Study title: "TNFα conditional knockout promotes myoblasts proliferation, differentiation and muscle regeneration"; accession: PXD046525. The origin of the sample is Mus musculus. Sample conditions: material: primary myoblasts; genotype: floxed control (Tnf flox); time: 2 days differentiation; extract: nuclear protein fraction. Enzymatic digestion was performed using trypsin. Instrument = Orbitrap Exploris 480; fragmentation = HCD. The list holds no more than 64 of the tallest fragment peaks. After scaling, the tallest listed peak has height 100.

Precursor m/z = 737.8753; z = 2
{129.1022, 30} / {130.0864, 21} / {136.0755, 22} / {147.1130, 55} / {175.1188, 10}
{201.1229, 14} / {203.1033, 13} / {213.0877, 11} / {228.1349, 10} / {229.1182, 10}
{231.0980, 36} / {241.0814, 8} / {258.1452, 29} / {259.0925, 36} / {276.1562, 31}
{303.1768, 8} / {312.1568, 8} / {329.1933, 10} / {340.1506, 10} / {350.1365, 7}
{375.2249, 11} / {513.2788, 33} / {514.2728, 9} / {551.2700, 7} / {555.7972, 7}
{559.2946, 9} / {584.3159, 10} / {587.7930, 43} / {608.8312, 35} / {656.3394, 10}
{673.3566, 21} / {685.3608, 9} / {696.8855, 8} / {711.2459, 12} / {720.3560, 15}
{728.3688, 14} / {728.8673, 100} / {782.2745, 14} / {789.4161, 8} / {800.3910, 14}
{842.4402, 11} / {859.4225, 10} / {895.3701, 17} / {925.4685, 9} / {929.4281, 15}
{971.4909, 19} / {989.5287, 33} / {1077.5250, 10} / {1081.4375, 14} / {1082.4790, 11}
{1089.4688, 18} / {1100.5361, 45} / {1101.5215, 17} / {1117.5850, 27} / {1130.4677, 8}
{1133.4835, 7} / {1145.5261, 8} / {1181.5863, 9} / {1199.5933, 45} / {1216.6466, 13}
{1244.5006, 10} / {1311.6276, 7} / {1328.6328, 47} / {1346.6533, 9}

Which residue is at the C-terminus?
K, that is, lysine.

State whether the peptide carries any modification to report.
No modifications to list.

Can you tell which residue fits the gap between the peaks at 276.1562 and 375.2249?
For a gap of 99.0687, the match is valine (V), with residue mass 99.0684.

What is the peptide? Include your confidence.
EEVQSLREEVEK
Match probability: 99%
Other contenders: none

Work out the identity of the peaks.
129.10 [y1-H2O], 130.09 [y1-NH3], 147.11 [y1], 201.12 [int. SL], 228.13 [int. VQ], 229.12 [int. EV], 231.10 [a2], 241.08 [b2-H2O], 258.15 [y2-H2O], 259.09 [b2], 276.16 [y2], 340.15 [b3-H2O], 375.22 [y3], 559.29 [y9++], 608.83 [y10++], 673.36 [y11++], 728.87 [p-H2O++], 789.42 [y6], 842.44 [b7], 971.49 [b8], 989.53 [y8], 1100.54 [b9], 1117.59 [y9], 1181.59 [b10-H2O], 1199.59 [b10], 1216.65 [y10], 1311.63 [b11-NH3], 1328.63 [b11]

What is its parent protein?
Nuclear mitotic apparatus protein 1 (Numa1, E9Q7G0), residues 1288 to 1299.

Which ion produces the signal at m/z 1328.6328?
For m/z 1328.6328, the assignment is b11: the first 11 residues (EEVQSLREEVE), charge 1+.